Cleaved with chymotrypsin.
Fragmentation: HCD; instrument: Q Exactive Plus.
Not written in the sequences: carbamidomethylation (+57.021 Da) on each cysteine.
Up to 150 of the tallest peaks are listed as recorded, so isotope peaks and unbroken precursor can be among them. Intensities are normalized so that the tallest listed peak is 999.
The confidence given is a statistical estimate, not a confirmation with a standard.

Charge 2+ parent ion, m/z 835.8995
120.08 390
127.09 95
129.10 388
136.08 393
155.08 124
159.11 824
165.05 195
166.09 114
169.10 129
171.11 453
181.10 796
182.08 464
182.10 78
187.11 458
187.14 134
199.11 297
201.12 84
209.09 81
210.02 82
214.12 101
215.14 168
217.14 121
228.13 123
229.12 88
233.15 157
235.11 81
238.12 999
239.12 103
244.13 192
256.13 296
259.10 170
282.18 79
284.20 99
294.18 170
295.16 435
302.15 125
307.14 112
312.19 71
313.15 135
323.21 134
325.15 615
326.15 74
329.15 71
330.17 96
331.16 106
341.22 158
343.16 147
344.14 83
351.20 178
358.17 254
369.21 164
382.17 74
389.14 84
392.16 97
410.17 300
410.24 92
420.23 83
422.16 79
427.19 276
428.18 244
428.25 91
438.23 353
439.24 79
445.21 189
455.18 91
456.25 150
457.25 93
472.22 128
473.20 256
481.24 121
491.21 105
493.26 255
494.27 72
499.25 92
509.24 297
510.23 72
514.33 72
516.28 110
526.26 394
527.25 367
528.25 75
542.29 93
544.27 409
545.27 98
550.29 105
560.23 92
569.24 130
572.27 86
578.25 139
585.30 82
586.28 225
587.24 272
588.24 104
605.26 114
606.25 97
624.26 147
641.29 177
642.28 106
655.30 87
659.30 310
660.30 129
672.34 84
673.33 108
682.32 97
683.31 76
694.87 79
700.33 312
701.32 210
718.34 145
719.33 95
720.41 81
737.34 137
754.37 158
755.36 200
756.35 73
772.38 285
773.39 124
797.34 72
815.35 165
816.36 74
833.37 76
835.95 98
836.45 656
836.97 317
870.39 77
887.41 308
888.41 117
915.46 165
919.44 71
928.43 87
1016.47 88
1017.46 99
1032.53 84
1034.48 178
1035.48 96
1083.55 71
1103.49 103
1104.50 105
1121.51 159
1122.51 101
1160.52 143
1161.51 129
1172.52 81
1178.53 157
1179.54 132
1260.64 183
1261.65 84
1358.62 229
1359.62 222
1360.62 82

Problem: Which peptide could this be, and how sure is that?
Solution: SVGSNVDIDFSGPTIY (confidence 99%)

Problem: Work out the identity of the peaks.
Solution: y1 (182.08), y2 (295.16), y4 (493.26), y5 (550.29), b2 (187.11), b3 (244.13), b4 (331.16), b5 (445.21), b6 (544.27), b7 (659.30), b8 (772.38), b9 (887.41), b10 (1034.48), b11 (1121.51), b12 (1178.53), b2-H2O (169.10), b4-H2O (313.15), b5-H2O (427.19), b5-NH3 (428.18), b6-H2O (526.26), b6-NH3 (527.25), b7-H2O (641.29), b7-NH3 (642.28), b8-H2O (754.37), b8-NH3 (755.36), b9-NH3 (870.39), b10-H2O (1016.47), b11-H2O (1103.49), b12-H2O (1160.52), b14-H2O (1358.62), a2 (159.11), a6 (516.28), GP-CO internal (127.09), GP internal (155.08), PT-CO internal (171.11), PT-H2O internal (181.10), TI-CO internal (187.14), PT internal (199.11), DI-CO internal (201.12), NV internal (214.12), TI internal (215.14), DI internal (229.12), FS internal (235.11), GPT-H2O internal (238.12), GPT internal (256.13), GSN internal (259.10), PTI-H2O internal (294.18), PTI internal (312.19), NVD internal (329.15), SGPT internal (343.16), DID internal (344.14), VGSN internal (358.17), GPTI internal (369.21), DIDF internal (491.21), imm. F (120.08), imm. Y (136.08), PT-H2O internal isotope (182.10), GPT-H2O internal isotope (239.12), y4 isotope (494.27), b6-NH3 isotope (528.25), b6 isotope (545.27), b7 isotope (660.30), b8 isotope (773.39), b9 isotope (888.41), b10 isotope (1035.48), b11-H2O isotope (1104.50), b11 isotope (1122.51), b12-H2O isotope (1161.51), b12 isotope (1179.54), b14-H2O isotope (1359.62), b14-H2O 2nd isotope (1360.62)

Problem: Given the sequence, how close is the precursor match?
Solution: Using the theoretical m/z of 835.8990, one obtains an error of +0.5 ppm.